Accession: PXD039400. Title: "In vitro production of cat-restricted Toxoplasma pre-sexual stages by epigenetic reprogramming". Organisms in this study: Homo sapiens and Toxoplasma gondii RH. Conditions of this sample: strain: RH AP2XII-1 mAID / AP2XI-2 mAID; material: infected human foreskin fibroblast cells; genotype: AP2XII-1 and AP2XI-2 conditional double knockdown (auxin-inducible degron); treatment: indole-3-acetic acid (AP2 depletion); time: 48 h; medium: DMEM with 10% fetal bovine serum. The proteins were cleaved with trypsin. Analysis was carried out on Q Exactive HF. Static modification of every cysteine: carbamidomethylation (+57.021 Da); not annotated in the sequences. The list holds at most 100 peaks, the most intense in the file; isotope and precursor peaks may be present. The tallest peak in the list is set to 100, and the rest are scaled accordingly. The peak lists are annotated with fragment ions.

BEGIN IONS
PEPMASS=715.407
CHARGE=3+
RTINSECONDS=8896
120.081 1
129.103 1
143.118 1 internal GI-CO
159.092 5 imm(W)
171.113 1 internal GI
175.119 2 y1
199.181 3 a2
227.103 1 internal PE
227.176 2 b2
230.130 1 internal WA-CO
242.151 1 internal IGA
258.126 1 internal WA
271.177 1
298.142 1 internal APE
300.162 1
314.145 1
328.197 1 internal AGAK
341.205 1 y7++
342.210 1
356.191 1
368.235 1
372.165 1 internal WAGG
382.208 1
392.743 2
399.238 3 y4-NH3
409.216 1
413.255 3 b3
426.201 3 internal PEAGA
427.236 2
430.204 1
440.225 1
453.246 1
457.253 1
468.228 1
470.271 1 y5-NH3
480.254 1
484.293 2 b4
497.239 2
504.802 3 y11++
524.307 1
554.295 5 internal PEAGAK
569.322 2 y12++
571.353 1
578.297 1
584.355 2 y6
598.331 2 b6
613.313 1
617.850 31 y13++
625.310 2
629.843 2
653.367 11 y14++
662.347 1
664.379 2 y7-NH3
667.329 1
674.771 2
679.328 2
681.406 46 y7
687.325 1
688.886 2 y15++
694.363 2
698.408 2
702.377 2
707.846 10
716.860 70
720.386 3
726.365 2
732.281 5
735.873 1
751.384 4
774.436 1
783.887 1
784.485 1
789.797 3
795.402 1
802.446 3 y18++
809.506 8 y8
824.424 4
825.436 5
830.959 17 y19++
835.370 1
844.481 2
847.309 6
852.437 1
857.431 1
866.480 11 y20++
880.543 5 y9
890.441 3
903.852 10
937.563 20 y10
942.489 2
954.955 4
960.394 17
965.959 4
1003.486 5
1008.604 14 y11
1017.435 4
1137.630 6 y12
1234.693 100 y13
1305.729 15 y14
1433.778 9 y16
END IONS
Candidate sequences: {"LLWAGGIGAAPEAGAKPPAGIAR": "99%"}
Mods: none
Chemical formula: C98H158N28O26
Calculated mass: 2143.1902 Da
Intensity explained: 62%
Bonds covered: 17 of 22
Organism: Toxoplasma gondii
Residues the ladder does not order: P18-A22